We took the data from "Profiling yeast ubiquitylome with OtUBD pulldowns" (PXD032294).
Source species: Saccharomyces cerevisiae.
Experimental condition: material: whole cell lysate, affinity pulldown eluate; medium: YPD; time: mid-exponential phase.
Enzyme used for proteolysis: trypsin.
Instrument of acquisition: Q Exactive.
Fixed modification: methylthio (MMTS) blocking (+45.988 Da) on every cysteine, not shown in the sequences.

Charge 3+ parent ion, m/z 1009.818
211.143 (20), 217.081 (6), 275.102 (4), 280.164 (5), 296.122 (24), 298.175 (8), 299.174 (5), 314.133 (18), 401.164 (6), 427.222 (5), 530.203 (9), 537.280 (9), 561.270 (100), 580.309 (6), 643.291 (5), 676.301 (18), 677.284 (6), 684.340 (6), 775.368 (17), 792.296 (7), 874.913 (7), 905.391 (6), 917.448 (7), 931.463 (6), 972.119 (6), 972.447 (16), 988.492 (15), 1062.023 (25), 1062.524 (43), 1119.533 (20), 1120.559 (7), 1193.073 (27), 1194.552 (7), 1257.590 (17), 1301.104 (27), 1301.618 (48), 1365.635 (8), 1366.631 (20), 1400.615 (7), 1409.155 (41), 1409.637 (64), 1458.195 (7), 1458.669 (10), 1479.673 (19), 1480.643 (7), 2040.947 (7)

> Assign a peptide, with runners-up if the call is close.
IPSESEFDFNLLRPTMNNFVN(+0.98)GQSNR, 98%

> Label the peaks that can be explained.
m/z 561.27: y5
m/z 1062.52: y18++ isotope
m/z 1409.16: y24++
m/z 1301.10: y22++
m/z 1193.07: y20++
m/z 1062.02: y18++
m/z 296.12: PSE-H2O internal
m/z 211.14: b2
m/z 1119.53: y19++
m/z 1479.67: y13
m/z 314.13: PSE internal
m/z 676.30: y6
m/z 1257.59: y21++
m/z 775.37: y7
m/z 972.45: y25+++ isotope
m/z 988.49: y17++
m/z 298.18: b3
m/z 1365.64: y23++
m/z 874.91: y15++
m/z 1400.62: y24-NH3++
m/z 401.16: PSES internal
m/z 972.12: y25+++
m/z 931.46: y16++
m/z 217.08: SE internal
m/z 905.39: b8
m/z 643.29: b6
m/z 280.16: b3-H2O
m/z 427.22: b4